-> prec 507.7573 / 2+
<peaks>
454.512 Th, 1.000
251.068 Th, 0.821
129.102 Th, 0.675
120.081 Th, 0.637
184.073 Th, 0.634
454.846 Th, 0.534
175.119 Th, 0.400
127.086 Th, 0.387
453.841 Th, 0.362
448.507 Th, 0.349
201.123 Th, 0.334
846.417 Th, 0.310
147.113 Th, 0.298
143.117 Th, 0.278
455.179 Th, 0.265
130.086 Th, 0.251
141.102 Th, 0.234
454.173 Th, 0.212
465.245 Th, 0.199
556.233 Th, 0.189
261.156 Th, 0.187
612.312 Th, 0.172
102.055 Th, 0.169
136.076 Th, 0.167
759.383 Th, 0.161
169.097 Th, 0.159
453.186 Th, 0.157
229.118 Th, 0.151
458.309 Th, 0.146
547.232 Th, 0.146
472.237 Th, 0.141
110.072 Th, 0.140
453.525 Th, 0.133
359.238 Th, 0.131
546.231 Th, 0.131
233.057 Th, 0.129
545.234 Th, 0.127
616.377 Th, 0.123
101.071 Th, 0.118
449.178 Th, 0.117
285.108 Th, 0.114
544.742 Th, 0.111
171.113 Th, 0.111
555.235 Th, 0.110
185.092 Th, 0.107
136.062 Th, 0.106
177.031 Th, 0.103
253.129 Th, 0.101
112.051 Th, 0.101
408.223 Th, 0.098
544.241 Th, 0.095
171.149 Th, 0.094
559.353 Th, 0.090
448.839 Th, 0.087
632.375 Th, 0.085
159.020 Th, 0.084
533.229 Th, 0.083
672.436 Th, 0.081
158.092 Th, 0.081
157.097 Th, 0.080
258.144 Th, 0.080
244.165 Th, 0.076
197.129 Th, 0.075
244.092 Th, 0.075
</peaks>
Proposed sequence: APSFFGFGGK 0.99
Mods: none; Formula: C50H67N11O12; Calculated mass: 1013.4971 Da; Share of listed intensity explained: 26%; Cleavages seen: 8 of 9; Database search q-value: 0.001; Protein's organism: Chlorella vulgaris; Precursor neutral mass: 1013.500 Da; Residues whose order the peaks leave open: none
Fragment assignments:
<peaks>
454.512 Th, 1.000 unknown
251.068 Th, 0.821 unknown
129.102 Th, 0.675 y1-H2O
120.081 Th, 0.637 immonium F
184.073 Th, 0.634 unknown
454.846 Th, 0.534 unknown
175.119 Th, 0.400 unknown
127.086 Th, 0.387 unknown
453.841 Th, 0.362 unknown
448.507 Th, 0.349 unknown
201.123 Th, 0.334 unknown
846.417 Th, 0.310 y8
147.113 Th, 0.298 y1
143.117 Th, 0.278 unknown
455.179 Th, 0.265 unknown
130.086 Th, 0.251 y1-NH3
141.102 Th, 0.234 a2
454.173 Th, 0.212 unknown
465.245 Th, 0.199 y5
556.233 Th, 0.189 unknown
261.156 Th, 0.187 y3
612.312 Th, 0.172 y6
102.055 Th, 0.169 unknown
136.076 Th, 0.167 unknown
759.383 Th, 0.161 y7
169.097 Th, 0.159 b2
453.186 Th, 0.157 unknown
229.118 Th, 0.151 unknown
458.309 Th, 0.146 unknown
547.232 Th, 0.146 unknown
472.237 Th, 0.141 y9++
110.072 Th, 0.140 unknown
453.525 Th, 0.133 unknown
359.238 Th, 0.131 unknown
546.231 Th, 0.131 unknown
233.057 Th, 0.129 unknown
545.234 Th, 0.127 unknown
616.377 Th, 0.123 unknown
101.071 Th, 0.118 unknown
449.178 Th, 0.117 unknown
285.108 Th, 0.114 unknown
544.742 Th, 0.111 unknown
171.113 Th, 0.111 unknown
555.235 Th, 0.110 unknown
185.092 Th, 0.107 unknown
136.062 Th, 0.106 unknown
177.031 Th, 0.103 unknown
253.129 Th, 0.101 unknown
112.051 Th, 0.101 unknown
408.223 Th, 0.098 y4
544.241 Th, 0.095 unknown
171.149 Th, 0.094 unknown
559.353 Th, 0.090 unknown
448.839 Th, 0.087 unknown
632.375 Th, 0.085 unknown
159.020 Th, 0.084 unknown
533.229 Th, 0.083 unknown
672.436 Th, 0.081 unknown
158.092 Th, 0.081 unknown
157.097 Th, 0.080 unknown
258.144 Th, 0.080 unknown
244.165 Th, 0.076 unknown
197.129 Th, 0.075 unknown
244.092 Th, 0.075 unknown
</peaks>

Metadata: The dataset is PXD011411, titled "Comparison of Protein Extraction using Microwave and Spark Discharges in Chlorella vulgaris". The analysed material came from Chlorella vulgaris. Sample conditions: material: whole cells; treatment: spark discharge; extract: pellet; time: directly processed. The peptides result from digestion with trypsin. MS instrument: Q Exactive | fragmentation: HCD.